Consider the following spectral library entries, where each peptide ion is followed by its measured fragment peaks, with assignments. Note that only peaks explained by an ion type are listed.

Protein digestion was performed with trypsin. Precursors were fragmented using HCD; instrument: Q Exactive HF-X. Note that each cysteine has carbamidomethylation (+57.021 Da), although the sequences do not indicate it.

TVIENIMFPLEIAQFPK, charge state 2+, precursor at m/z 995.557
101.073 / 380 = imm. Q
129.104 / 518 = y1-H2O
147.115 / 572 = y1
173.131 / 2717 = a2
200.141 / 526 = internal-NI-CO
201.126 / 6006 = b2
215.142 / 401 = internal-IE-CO
226.159 / 287 = y2-H2O
228.137 / 491 = internal-NI
243.137 / 1627 = internal-IE
244.096 / 753 = internal-EN
244.169 / 2087 = y2
296.201 / 292 = b3-H2O
314.212 / 1893 = b3
339.171 / 431 = internal-IEN-H2O
340.193 / 852 = internal-PLE
342.207 / 1183 = internal-VIE
357.181 / 4021 = internal-IEN
359.179 / 435 = internal-NIM
391.239 / 1376 = y3
443.257 / 1499 = b4
453.278 / 905 = internal-PLEI
470.269 / 859 = internal-IENI
519.300 / 905 = y4
524.319 / 748 = internal-PLEIA
529.308 / 355 = a5
539.288 / 1588 = b5-H2O
540.275 / 1757 = b5-NH3
557.300 / 2114 = b5
590.341 / 1841 = y5
642.390 / 516 = a6
652.376 / 2480 = b6-H2O
670.388 / 2905 = b6
703.426 / 1063 = y6
783.420 / 456 = b7-H2O
784.404 / 552 = b7-NH3
801.430 / 560 = b7
832.469 / 594 = y7
930.492 / 883 = b8-H2O
945.545 / 354 = y8
948.498 / 473 = b8
1042.607 / 10000 = y9
1189.676 / 5957 = y10
1320.721 / 7358 = y11
1433.802 / 1205 = y12
1547.852 / 1320 = y13
1676.888 / 560 = y14
Certainty: very high

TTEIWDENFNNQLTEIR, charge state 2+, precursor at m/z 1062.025
101.073 / 9813 = imm. Q
159.094 / 1795 = imm. W
175.122 / 4046 = y1
185.095 / 3667 = b2-H2O
203.105 / 2074 = b2
288.207 / 4398 = y2
314.139 / 9120 = b3-H2O
332.150 / 10000 = b3
344.188 / 744 = internal-TEI
417.248 / 4771 = y3
427.225 / 1502 = b4-H2O
429.218 / 874 = internal-EIW
431.163 / 717 = internal-WDE
445.235 / 4038 = b4
518.301 / 5440 = y4
759.446 / 1614 = y6
873.493 / 2456 = y7
987.535 / 4872 = y8
1134.606 / 3420 = y9
1248.653 / 4227 = y10
1377.694 / 2940 = y11
1475.703 / 1127 = y12-NH3
1492.723 / 5842 = y12
1678.808 / 4678 = y13
Certainty: very high

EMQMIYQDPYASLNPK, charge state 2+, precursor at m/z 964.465
101.073 / 3898 = imm. Q
102.057 / 1085 = a1
147.115 / 1305 = y1
243.083 / 1714 = b2-H2O
244.169 / 2967 = y2
341.187 / 1060 = y3-NH3
358.213 / 2210 = y3
371.143 / 8843 = b3-H2O
389.154 / 10000 = b3
520.194 / 4148 = b4
558.333 / 2145 = y5
633.280 / 1563 = b5
889.489 / 7343 = y8
1004.519 / 3083 = y9
1132.577 / 2596 = y10
1295.644 / 7478 = y11
1408.731 / 1897 = y12
1539.773 / 1104 = y13
Certainty: very high

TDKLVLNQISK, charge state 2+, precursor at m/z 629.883
101.073 / 381 = imm. Q
129.104 / 10000 = y1-H2O
130.088 / 1001 = y1-NH3
147.115 / 2308 = y1
189.090 / 505 = a2
216.138 / 483 = y2-H2O
217.085 / 613 = b2
234.148 / 2493 = y2
327.172 / 1005 = b3-H2O
327.210 / 422 = internal-VLN
329.188 / 369 = internal-QIS
345.181 / 1158 = b3
347.233 / 824 = y3
356.197 / 1144 = internal-LNQ
357.219 / 311 = internal-DKL
430.274 / 332 = a4
440.257 / 2117 = b4-H2O
455.270 / 538 = internal-VLNQ
458.268 / 3716 = b4
469.282 / 322 = internal-LNQI
521.842 / 2435 = y9^2
557.337 / 1422 = b5
579.359 / 395 = y10^2
589.339 / 1726 = y5
621.370 / 403 = p-NH3^2
670.427 / 400 = b6
702.425 / 4365 = y6
784.468 / 372 = b7
801.495 / 6128 = y7
912.530 / 386 = b8
914.579 / 3750 = y8
1042.676 / 507 = y9
Certainty: very high

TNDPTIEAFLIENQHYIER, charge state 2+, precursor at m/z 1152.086
171.116 / 726 = internal-PT-CO
175.121 / 3797 = y1
181.100 / 1634 = internal-PT-H2O
199.111 / 1639 = internal-PT
215.142 / 449 = internal-TI
216.101 / 1388 = b2
243.137 / 569 = internal-IE
294.186 / 2020 = internal-PTI-H2O
296.128 / 1489 = internal-DPT-H2O
304.166 / 3071 = y2
312.196 / 1398 = internal-PTI
313.118 / 420 = b3-H2O
314.103 / 736 = b3-NH3
314.140 / 1233 = internal-DPT
331.129 / 5355 = b3
410.170 / 445 = b4-H2O
411.156 / 646 = b4-NH3
417.251 / 3928 = y3
428.182 / 741 = b4
441.241 / 3156 = internal-PTIE
461.246 / 637 = internal-IEAF
511.222 / 2486 = b5-H2O
512.211 / 1093 = b5-NH3
512.281 / 1668 = internal-PTIEA
529.232 / 2525 = b5
580.318 / 4583 = y4
614.326 / 1193 = a6
624.308 / 3286 = b6-H2O
642.319 / 4424 = b6
659.352 / 1372 = internal-PTIEAF
717.377 / 3779 = y5
753.350 / 1168 = b7-H2O
766.908 / 475 = y12^2
771.361 / 2784 = b7
824.391 / 1242 = b8-H2O
825.380 / 1026 = b8-NH3
831.431 / 698 = y13^2
842.401 / 2837 = b8
845.437 / 1777 = y6
887.972 / 920 = y14^2
888.471 / 1130 = y14^2 iso1
959.482 / 5261 = y7
971.463 / 920 = b9-H2O
972.451 / 865 = b9-NH3
978.017 / 791 = y16-H2O^2
978.516 / 1688 = y16-NH3^2
987.025 / 8638 = y16^2
989.471 / 1802 = b9
1044.536 / 1417 = y17^2
1045.039 / 1984 = y17^2 iso1
1070.518 / 560 = y8-H2O
1071.506 / 736 = y8-NH3
1084.547 / 710 = b10-H2O
1088.526 / 10000 = y8
1102.556 / 1427 = b10
1143.579 / 2440 = p-NH3^2
1184.591 / 463 = y9-NH3
1201.612 / 8819 = y9
1297.683 / 475 = y10-NH3
1314.699 / 6877 = y10
1461.770 / 6105 = y11
1532.807 / 5793 = y12
1661.853 / 6105 = y13
Certainty: very high